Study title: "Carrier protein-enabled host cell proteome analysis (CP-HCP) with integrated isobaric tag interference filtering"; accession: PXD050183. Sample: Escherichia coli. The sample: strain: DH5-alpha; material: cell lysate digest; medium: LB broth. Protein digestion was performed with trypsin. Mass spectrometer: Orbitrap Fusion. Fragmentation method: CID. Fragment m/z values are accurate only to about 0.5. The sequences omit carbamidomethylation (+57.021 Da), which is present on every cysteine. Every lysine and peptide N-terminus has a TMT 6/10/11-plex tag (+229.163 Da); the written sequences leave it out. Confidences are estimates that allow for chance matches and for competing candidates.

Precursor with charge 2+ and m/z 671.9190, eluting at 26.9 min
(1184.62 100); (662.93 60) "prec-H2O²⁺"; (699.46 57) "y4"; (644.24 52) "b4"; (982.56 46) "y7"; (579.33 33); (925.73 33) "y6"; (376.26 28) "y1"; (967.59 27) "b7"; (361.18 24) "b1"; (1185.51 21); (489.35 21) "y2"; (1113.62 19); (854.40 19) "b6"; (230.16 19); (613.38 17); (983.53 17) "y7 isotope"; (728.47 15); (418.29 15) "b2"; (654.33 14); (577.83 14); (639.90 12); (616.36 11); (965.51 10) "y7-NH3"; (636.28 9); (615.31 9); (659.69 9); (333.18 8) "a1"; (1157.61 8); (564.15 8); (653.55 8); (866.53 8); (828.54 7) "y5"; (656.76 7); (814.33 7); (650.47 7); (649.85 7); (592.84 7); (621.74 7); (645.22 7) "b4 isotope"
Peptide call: MGPEPIIK (99%)
Modified residues: only the fixed ones; Formula: C56[13C]8H109N11[15N]2O15S; Monoisotopic mass: 1341.8096 Da; Explained intensity: 53%; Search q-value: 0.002; Source protein: Fumarate reductase subunit C (frdC, P0A8Q2); Residues: 104-111